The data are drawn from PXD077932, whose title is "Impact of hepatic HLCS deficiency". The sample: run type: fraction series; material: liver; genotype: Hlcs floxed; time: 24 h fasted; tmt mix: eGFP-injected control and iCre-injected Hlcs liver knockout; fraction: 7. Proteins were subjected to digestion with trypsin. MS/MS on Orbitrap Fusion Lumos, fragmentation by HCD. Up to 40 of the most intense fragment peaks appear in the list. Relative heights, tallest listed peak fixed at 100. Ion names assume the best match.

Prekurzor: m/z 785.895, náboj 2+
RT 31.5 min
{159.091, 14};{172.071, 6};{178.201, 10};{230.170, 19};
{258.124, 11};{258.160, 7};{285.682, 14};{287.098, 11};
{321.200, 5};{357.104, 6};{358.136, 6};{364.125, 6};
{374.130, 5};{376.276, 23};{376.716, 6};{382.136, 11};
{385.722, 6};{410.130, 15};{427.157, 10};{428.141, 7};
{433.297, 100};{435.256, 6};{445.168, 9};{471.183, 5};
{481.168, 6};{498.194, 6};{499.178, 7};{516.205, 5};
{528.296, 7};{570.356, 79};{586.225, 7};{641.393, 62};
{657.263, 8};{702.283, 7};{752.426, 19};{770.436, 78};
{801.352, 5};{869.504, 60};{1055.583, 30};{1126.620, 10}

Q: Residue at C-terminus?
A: K, that is, lysine.

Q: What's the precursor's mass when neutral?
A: Result 1569.775 Da; calc: (m/z − 1.00728) × 2.

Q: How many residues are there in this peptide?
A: 13 residues in total.

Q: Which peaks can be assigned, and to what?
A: 159.091: imm W | 172.071: int. NG | 230.170: intact tag | 258.124: int. AW | 287.098: int. NGD | 358.136: int. NGDA | 374.130: int. SNGD | 376.276: y1 | 427.157: b5-H2O | 428.141: b5-NH3 | 433.297: y2 | 435.256: y6++ | 445.168: b5 | 498.194: b6-H2O | 499.178: b6-NH3 | 516.205: b6 | 528.296: y7++ | 570.356: y3 | 641.393: y4 | 702.283: b7 | 752.426: y5-H2O | 770.436: y5 | 801.352: b8 | 869.504: y6 | 1055.583: y7 | 1126.620: y8

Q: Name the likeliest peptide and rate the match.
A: ASNGDAWVEAHGK(tmt), 99%

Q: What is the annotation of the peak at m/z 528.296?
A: m/z 528.296 = y7++; the last 7 residues (WVEAHGK), charge 2+.

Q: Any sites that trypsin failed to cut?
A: None present.

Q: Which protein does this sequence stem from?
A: Stress-70 protein, mitochondrial (Hspa9, P38647), residues 147 to 159.